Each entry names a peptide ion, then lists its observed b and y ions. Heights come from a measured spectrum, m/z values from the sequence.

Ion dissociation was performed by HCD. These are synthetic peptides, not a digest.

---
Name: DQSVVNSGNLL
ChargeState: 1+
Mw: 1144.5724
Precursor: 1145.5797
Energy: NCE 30
mz: [244.093, 331.125, 430.193, 529.262, 617.325, 643.305, 730.337, 901.401, 1014.485]
abundance: [474, 158, 1000, 438, 456, 298, 228, 438, 667]
assignment: ["b2", "b3", "b4", "b5", "y6", "b6", "b7", "b9", "b10"]

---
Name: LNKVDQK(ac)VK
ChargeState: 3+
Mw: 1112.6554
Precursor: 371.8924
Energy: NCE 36
mz: [147.113, 228.134, 246.181, 416.287, 443.771, 455.298, 484.282, 544.345, 659.372, 758.441]
abundance: [800, 60, 490, 660, 130, 60, 40, 380, 1000, 830]
assignment: ["y1", "b2", "y2", "y3", "y7^2+", "b4", "b8^2+", "y4", "y5", "y6"]

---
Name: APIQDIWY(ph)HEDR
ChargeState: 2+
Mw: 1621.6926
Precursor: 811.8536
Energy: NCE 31
mz: [169.097, 175.119, 282.181, 290.146, 410.240, 419.188, 525.267, 556.247, 638.351, 727.809, 776.335, 799.277, 985.356, 1098.440, 1213.467, 1454.610]
abundance: [560, 450, 120, 170, 110, 130, 370, 430, 130, 280, 840, 480, 1000, 540, 750, 150]
assignment: ["b2", "y1", "b3", "y2", "b4", "y3", "b5", "y4", "b6", "y10^2+", "y11^2+", "y5", "y6", "y7", "y8", "y10"]

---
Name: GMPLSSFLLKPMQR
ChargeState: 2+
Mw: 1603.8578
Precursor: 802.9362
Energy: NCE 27
mz: [175.119, 189.069, 286.122, 399.206, 486.238, 516.805, 531.271, 560.321, 573.270, 603.837, 659.366, 660.379, 708.905, 720.339, 772.450, 774.425, 833.423, 885.534, 946.507, 1032.602, 1074.602, 1119.634, 1206.666, 1319.750, 1416.803]
abundance: [30, 10, 40, 20, 10, 10, 270, 10, 10, 110, 140, 30, 1000, 10, 120, 10, 30, 100, 40, 80, 10, 100, 120, 30, 60]
assignment: ["y1", "b2", "b3", "b4", "b5", "y8^2+", "y4", "y9^2+", "b6", "y10^2+", "y5", "y11^2+", "y12^2+", "b7", "y6", "y13^2+", "b8", "y7", "b9", "y8", "b10", "y9", "y10", "y11", "y12"]

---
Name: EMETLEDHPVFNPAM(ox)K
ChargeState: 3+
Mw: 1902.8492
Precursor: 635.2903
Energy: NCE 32
mz: [147.113, 261.090, 294.148, 365.185, 460.239, 462.238, 528.768, 576.281, 586.282, 650.803, 707.345, 723.349, 757.869, 822.390, 919.471, 1056.530]
abundance: [340, 300, 500, 50, 180, 610, 170, 140, 220, 590, 790, 240, 710, 550, 1000, 50]
assignment: ["y1", "b2", "y2", "y3", "y8^2+", "y4", "y9^2+", "y5", "y10^2+", "y11^2+", "y12^2+", "y6", "y13^2+", "y14^2+", "y8", "y9"]

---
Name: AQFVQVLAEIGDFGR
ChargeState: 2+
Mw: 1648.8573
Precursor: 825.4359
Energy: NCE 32
mz: [175.119, 200.103, 232.140, 347.171, 379.209, 446.240, 494.236, 551.257, 574.298, 664.341, 673.367, 786.451, 793.384, 857.488, 864.421, 977.505, 986.531, 1076.573, 1204.632, 1303.700, 1450.769]
abundance: [50, 1000, 70, 770, 530, 180, 70, 300, 90, 290, 90, 30, 280, 20, 630, 810, 10, 470, 560, 220, 180]
assignment: ["y1", "b2", "y2", "b3", "y3", "b4", "y4", "y5", "b5", "y6", "b6", "b7", "y7", "b8", "y8", "y9", "b9", "y10", "y11", "y12", "y13"]

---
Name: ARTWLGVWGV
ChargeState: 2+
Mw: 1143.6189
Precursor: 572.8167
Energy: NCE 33
mz: [118.086, 175.108, 228.146, 329.193, 361.187, 485.767, 514.277, 515.273, 628.357, 685.378, 784.446, 970.526, 1027.547]
abundance: [120, 300, 20, 40, 200, 70, 100, 50, 120, 370, 1000, 320, 170]
assignment: ["y1", "y2", "b2", "b3", "y3", "b8^2+", "b9^2+", "b4", "b5", "b6", "b7", "b8", "b9"]

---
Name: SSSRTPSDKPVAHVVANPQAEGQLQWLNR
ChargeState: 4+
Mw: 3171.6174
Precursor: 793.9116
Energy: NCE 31
mz: [175.071, 175.119, 289.162, 358.696, 402.246, 418.204, 450.897, 473.733, 483.920, 516.943, 519.252, 540.622, 572.299, 578.636, 588.325, 607.312, 607.817, 610.987, 653.673, 654.010, 675.842, 677.352, 677.689, 703.337, 716.384, 720.373, 725.376, 739.373, 774.910, 782.060, 810.429, 818.364, 819.754, 829.468, 867.450, 915.977, 924.467, 946.459, 957.526, 980.006, 980.511, 1014.548, 1016.030, 1080.046, 1108.556, 1142.580, 1143.591, 1172.586, 1213.617, 1214.628, 1342.686, 1733.893]
abundance: [10, 110, 190, 10, 140, 20, 100, 20, 70, 70, 40, 90, 20, 180, 380, 30, 20, 90, 70, 80, 230, 110, 100, 70, 370, 110, 270, 30, 200, 20, 210, 290, 20, 310, 1000, 20, 40, 100, 90, 110, 100, 370, 60, 50, 30, 30, 250, 30, 50, 310, 20, 10]
assignment: ["b2", "y1", "y2", "y5^2+", "y3", "b4", "b13^3+", "b9^2+", "b14^3+", "b15^3+", "b5", "b16^3+", "y9^2+", "b17^3+", "y4", "b12^2+", "y10^2+", "b18^3+", "b19^3+", "y17^3+", "b13^2+", "b20^3+", "y18^3+", "b7", "y5", "y12^2+", "b14^2+", "b22^3+", "b15^2+", "b23^3+", "b16^2+", "b8", "b24^3+", "y6", "b17^2+", "b18^2+", "b26^3+", "b9", "y7", "b19^2+", "y17^2+", "y8", "y18^2+", "b21^2+", "b22^2+", "b11", "y9", "b23^2+", "b12", "y10", "y11", "b17"]

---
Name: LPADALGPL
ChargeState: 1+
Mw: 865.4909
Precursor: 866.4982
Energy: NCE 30
mz: [132.102, 211.144, 229.155, 282.181, 286.176, 397.208, 399.260, 468.245, 470.297, 581.329, 585.324, 638.351, 735.404, 753.414]
abundance: [20, 80, 430, 70, 190, 260, 60, 1000, 20, 340, 20, 300, 60, 120]
assignment: ["y1", "b2", "y2", "b3", "y3", "b4", "y4", "b5", "y5", "b6", "y6", "b7", "b8", "y8"]

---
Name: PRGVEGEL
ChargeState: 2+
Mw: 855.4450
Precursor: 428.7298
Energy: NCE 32
mz: [132.102, 254.161, 261.145, 270.150, 298.661, 311.183, 363.182, 410.251, 539.294, 596.315, 725.358, 759.400]
abundance: [630, 130, 10, 40, 60, 60, 30, 210, 460, 820, 1000, 20]
assignment: ["y1", "b2", "y2", "b5^2+", "b6^2+", "b3", "b7^2+", "b4", "b5", "b6", "b7", "y7"]

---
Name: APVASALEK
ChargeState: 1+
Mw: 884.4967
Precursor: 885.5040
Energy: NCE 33
mz: [147.113, 169.097, 268.166, 276.155, 339.203, 389.239, 426.235, 460.277, 497.272, 547.309, 610.356, 618.346, 717.414, 739.398, 814.467]
abundance: [150, 240, 1000, 290, 600, 390, 610, 500, 790, 680, 420, 700, 70, 330, 230]
assignment: ["y1", "b2", "b3", "y2", "b4", "y3", "b5", "y4", "b6", "y5", "b7", "y6", "y7", "b8", "y8"]

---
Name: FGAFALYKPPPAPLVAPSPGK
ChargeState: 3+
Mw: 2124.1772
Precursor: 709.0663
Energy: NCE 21
mz: [205.097, 276.134, 301.187, 423.203, 433.261, 485.272, 494.240, 498.271, 517.306, 546.797, 556.309, 565.832, 595.324, 607.324, 614.358, 630.842, 655.377, 678.406, 735.911, 759.938, 768.461, 770.387, 785.445, 816.480, 820.964, 851.998, 865.514, 898.482, 925.532, 936.551, 961.051, 989.562, 990.043, 995.535, 1033.604, 1130.657, 1227.710, 1260.678]
abundance: [180, 340, 60, 160, 1000, 200, 240, 20, 20, 50, 190, 60, 30, 260, 670, 140, 250, 230, 100, 630, 70, 140, 70, 620, 30, 690, 370, 140, 280, 50, 70, 60, 60, 20, 60, 30, 130, 260]
assignment: ["b2", "b3", "y3", "b4", "y9^2+", "y5", "b5", "b9^2+", "y11^2+", "b10^2+", "y6", "y12^2+", "b11^2+", "b6", "y13^2+", "b12^2+", "y7", "y14^2+", "b14^2+", "y15^2+", "y8", "b7", "b15^2+", "y16^2+", "b16^2+", "y17^2+", "y9", "b8", "y18^2+", "y10", "y19^2+", "y20^2+", "b20^2+", "b9", "y11", "y12", "y13", "b12"]

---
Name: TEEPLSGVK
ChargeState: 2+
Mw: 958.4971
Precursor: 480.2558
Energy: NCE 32
mz: [147.113, 231.098, 300.689, 303.203, 360.140, 390.235, 503.319, 600.372, 729.414, 858.457]
abundance: [100, 720, 130, 100, 70, 290, 110, 1000, 620, 120]
assignment: ["y1", "b2", "y6^2+", "y3", "b3", "y4", "y5", "y6", "y7", "y8"]